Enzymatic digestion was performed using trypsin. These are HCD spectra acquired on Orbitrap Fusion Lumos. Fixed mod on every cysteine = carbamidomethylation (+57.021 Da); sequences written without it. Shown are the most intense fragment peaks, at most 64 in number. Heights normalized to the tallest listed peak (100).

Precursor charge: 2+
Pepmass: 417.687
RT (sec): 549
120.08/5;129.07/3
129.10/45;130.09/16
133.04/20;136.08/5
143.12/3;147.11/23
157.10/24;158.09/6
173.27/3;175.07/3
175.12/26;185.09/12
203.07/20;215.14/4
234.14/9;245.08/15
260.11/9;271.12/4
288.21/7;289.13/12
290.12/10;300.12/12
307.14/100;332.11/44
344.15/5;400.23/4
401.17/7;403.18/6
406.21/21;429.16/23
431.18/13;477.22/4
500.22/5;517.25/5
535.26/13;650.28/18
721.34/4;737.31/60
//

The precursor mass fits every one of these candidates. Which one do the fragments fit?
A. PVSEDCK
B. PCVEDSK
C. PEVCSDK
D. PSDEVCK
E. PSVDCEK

D, PSDEVCK.

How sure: near certain, 99%
Assignments:
y1-H2O	129.10
y1-NH3	130.09
immonium C(cam)	133.04
y1	147.11
a2	157.10
int SD-CO	175.07
b2	185.09
int SD	203.07
int DE	245.08
int VC	260.11
y2-H2O	289.13
y2-NH3	290.12
b3	300.12
y2	307.14
int SDE	332.11
int DEV	344.15
y3	406.21
b4	429.16
int SDEV	431.18
y4-H2O	517.25
y4	535.26
y5	650.28
y6	737.31